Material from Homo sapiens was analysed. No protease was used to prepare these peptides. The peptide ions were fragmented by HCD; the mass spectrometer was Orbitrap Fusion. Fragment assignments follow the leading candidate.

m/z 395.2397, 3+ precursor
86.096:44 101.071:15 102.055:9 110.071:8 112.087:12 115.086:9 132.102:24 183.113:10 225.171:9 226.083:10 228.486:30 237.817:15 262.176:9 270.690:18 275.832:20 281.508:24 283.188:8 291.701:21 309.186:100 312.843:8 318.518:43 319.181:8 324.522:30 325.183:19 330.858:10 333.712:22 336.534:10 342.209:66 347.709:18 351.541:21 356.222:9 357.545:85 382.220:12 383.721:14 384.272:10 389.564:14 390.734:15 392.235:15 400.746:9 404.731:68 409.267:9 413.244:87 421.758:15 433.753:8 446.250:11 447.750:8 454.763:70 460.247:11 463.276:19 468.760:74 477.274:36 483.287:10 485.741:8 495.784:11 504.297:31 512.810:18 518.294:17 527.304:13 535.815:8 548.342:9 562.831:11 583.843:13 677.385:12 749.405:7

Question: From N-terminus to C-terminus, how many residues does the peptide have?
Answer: Peptide length = 9 residues.

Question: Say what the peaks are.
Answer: 86.096 imm L/I; 101.071 imm Q; 102.055 imm E; 112.087 imm R-NH3; 132.102 y1; 283.188 b4-NH3^2; 291.701 b4^2; 347.709 b5-NH3^2; 356.222 b5^2; 389.564 p-NH3^3; 404.731 b6-NH3^2; 409.267 b3-NH3; 413.244 b6^2; 468.760 b7-NH3^2; 477.274 b7^2; 518.294 b8-NH3^2

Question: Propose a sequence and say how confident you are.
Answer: RLRRENQVL
Probability correct: 99%

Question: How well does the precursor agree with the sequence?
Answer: Calculated m/z: 395.2388; error: +2.3 ppm.

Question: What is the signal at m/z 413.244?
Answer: That's b6^2 at m/z 413.244, in other words the first 6 residues (RLRREN), charge 2+.

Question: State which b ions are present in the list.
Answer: b4, b5, b6 and b7.